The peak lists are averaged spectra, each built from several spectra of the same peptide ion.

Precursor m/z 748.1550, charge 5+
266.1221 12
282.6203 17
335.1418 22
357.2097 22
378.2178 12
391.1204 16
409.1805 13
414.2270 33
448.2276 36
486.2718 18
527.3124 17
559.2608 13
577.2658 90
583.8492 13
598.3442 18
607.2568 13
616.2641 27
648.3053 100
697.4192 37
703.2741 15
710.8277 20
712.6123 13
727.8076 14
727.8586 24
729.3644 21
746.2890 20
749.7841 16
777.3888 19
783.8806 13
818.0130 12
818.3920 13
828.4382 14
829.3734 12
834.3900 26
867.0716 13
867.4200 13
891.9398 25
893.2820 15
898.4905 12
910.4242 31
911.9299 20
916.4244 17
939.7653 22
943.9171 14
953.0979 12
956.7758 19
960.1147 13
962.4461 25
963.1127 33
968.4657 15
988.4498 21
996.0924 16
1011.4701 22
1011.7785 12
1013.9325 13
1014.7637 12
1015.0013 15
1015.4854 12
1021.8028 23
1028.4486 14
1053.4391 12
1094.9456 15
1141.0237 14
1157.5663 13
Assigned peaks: {"335.1418": "y2 +C(cam)R", "448.2276": "y3 +L", "577.2658": "y4 +E", "648.3053": "y5 +A", "834.3900": "y6 +W", "357.2097": "b3 +LKD", "414.2270": "b4 +G", "527.3124": "b5 +L", "598.3442": "b6 +A", "697.4192": "b7 +V", "727.8586": "b14(2+)", "777.3888": "b15(2+) +V", "1157.5663": "b22(2+)", "910.4242": "b25(3+) +HFM", "968.4657": "b27(3+) +SS", "559.2608": "y4-H2O", "409.1805": "y6-NH3(2+)"}
Best candidate: LKDGLAVGC(cam)AFNHAVLDGTSTWHFMSSWAELC(cam)R
Posterior probability: 0.90
Modified residues: carbamidomethylation on C9 and carbamidomethylation on C32
Chemical formula: C165H246N46O48S3
Cleavages seen: 14 of 32
Order not shown by the fragments: L1-D3, G8-A14, L16-W22, H23-M25, C32-R33

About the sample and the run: Species of origin: Zea mays. Fragmentation = CID.